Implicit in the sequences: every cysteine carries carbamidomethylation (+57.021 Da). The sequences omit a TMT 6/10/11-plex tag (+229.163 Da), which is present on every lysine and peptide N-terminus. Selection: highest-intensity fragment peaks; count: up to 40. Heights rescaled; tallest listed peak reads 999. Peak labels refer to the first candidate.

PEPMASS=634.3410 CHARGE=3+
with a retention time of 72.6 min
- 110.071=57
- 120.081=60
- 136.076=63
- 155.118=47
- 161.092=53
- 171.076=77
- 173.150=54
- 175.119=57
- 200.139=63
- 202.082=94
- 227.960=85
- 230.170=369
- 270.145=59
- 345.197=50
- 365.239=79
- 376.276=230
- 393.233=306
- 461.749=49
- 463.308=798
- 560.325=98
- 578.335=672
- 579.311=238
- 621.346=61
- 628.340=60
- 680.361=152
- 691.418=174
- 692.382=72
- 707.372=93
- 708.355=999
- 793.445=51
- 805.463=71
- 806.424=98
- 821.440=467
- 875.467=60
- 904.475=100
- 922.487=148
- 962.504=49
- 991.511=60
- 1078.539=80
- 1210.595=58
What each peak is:
mz,ion
136.076,Imm-Y
202.082,int SN
230.170,whole tag
365.239,a1+
376.276,y1+
393.233,b1+
463.308,y2+
560.325,y3-H2O+
578.335,y3+
579.311,b2+
628.340,prec-H2O+++
680.361,a3+
691.418,y4+
708.355,b3+
793.445,a4+
805.463,y5+
821.440,b4+
875.467,y6-NH3+
904.475,b5-H2O+
922.487,b5+
962.504,y7-NH3+
991.511,b6-H2O+
1078.539,b7-H2O+
1210.595,b8+
Peptide: YWQ[Deamidated]LTSSNLDSK
Assignment confidence: 99%
Mass error: +1.5 ppm; Bonds covered: 10 of 11; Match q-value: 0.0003; Residues whose order the peaks leave open: none

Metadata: The origin of the sample is Drosophila melanogaster. Conditions of this sample: material: embryos; time: 18-24 h after egg laying; extract: anti-HA immunoprecipitation; mixed conditions: BRWD3-HA IP and Oregon-R control IP, 3 replicates each. Digestion was done with trypsin. Note that the data were acquired on Orbitrap Fusion with HCD fragmentation.